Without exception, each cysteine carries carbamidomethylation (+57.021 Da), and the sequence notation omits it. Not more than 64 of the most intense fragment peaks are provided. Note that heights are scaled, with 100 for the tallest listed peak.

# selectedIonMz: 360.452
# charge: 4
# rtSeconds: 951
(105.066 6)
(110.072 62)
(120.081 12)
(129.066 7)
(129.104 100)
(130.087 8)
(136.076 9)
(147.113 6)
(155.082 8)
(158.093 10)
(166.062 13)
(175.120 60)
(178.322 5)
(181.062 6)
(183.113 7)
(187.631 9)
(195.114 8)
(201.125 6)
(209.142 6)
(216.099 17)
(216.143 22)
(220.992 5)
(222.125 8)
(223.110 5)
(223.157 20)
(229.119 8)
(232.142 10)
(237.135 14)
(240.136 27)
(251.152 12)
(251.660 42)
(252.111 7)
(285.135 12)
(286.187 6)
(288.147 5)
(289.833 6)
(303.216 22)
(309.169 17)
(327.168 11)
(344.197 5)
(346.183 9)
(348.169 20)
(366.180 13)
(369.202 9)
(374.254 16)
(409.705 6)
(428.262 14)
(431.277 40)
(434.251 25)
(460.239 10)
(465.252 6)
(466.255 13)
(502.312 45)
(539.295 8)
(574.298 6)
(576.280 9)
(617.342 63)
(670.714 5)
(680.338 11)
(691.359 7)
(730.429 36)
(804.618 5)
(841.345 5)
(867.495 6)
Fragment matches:
- imm(H), 110.07
- internal-AG, 129.07
- y1-NH3, 158.09
- y1, 175.12
- y3++, 187.63
- internal-LD-CO, 201.13
- internal-VH-CO, 209.14
- internal-SQ, 216.10
- y4++, 216.14
- internal-HL-CO, 223.16
- internal-LD, 229.12
- internal-VH, 237.14
- b2-H2O, 240.14
- internal-HL, 251.15
- y5++, 251.66
- y2-NH3, 286.19
- y8+++, 289.83
- y2, 303.22
- y6++, 309.17
- b3-H2O, 327.17
- internal-KSQ, 344.20
- b6-H2O++, 346.18
- internal-HLD, 366.18
- y3, 374.25
- y4, 431.28
- y8++, 434.25
- b8-H2O++, 460.24
- internal-VHLD, 465.25
- y5, 502.31
- y10-NH3++, 539.30
- y6, 617.34
- b6-H2O, 691.36
- y7, 730.43
- y8, 867.50
Candidate: EKSQVHLDAGAKR
How sure: 0.99
Runners-up: none close
Calculated mass: 1437.7688 Da; Matched intensity: 66%; Cleavages seen: 8 of 12; Residues the ladder does not order: E1-V5

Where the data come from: Enzymatic digestion was performed using trypsin. MS/MS on Orbitrap Fusion Lumos, fragmentation by HCD.